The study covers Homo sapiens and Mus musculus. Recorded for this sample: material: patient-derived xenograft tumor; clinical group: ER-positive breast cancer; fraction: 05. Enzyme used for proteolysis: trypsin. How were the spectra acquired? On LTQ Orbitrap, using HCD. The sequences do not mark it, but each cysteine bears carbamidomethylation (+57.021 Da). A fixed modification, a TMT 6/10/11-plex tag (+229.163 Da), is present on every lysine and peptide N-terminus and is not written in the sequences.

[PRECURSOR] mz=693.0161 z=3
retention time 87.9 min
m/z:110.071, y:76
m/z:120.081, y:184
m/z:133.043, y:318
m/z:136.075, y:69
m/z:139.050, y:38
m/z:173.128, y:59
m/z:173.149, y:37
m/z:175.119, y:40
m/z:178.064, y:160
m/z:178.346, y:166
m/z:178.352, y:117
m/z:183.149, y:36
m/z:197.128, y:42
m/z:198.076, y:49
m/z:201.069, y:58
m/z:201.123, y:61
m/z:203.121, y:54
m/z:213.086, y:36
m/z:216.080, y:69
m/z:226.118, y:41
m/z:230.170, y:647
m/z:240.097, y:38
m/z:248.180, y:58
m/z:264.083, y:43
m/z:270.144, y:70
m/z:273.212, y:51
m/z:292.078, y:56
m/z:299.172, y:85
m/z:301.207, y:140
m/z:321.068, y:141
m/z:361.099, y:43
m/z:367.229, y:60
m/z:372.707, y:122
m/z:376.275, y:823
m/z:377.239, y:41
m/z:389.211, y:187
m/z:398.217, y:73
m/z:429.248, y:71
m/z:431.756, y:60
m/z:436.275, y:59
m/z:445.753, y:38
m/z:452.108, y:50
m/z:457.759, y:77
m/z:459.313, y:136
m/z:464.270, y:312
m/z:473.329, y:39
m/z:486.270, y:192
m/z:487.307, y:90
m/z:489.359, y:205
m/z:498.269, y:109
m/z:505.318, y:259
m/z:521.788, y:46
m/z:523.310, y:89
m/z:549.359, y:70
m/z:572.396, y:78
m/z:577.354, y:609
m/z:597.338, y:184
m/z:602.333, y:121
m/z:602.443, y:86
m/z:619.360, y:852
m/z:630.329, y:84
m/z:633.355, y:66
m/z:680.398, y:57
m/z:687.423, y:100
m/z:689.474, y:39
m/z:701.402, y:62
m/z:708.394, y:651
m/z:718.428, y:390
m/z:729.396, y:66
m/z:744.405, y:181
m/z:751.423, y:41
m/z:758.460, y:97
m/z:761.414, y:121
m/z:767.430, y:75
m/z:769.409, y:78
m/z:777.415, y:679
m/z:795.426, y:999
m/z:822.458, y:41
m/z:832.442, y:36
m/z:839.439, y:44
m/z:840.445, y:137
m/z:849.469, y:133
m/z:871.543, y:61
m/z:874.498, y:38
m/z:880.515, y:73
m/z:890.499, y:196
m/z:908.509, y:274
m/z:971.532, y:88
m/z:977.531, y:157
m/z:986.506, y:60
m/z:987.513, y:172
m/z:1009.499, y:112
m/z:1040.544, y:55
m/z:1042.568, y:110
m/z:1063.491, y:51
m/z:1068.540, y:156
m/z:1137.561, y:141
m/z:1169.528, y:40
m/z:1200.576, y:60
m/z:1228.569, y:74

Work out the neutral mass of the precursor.
That works out to 2076.026 Da: (m/z − 1.00728) × 3.

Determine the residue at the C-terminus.
Lysine [K].

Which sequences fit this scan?
AYLMSICCMVNEK - 99%

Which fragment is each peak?
C(cam) immonium 133.043; Y immonium 136.075; int SI-CO 173.128; int SI 201.123; whole tag 230.170; int CM-CO 264.083; a1 273.212; int CM 292.078; b1 301.207; int CC 321.068; y1 376.275; a2 436.275; int CCM 452.108; b2 464.270; y2-H2O 487.307; y2 505.318; a3 549.359; b3 577.354; y3-NH3 602.333; y3 619.360; a4 680.398; y4-NH3 701.402; b4 708.394; y4 718.428; a5 767.430; b5-H2O 777.415; b5 795.426; y5-NH3 832.442; y5 849.469; a6 880.515; b6-H2O 890.499; b6 908.509; y6 1009.499; a7 1040.544; b7 1068.540; y7 1169.528; a8 1200.576; b8 1228.569
Likely co-fragmented peptide: HMVFLGGAVLADIM[Oxidation]K/3 at m/z 692.73, with b2 498.269; y2 523.310; b3 597.338; b4 744.405; y4 751.423; y5 822.458; b7 971.532; b8 1042.568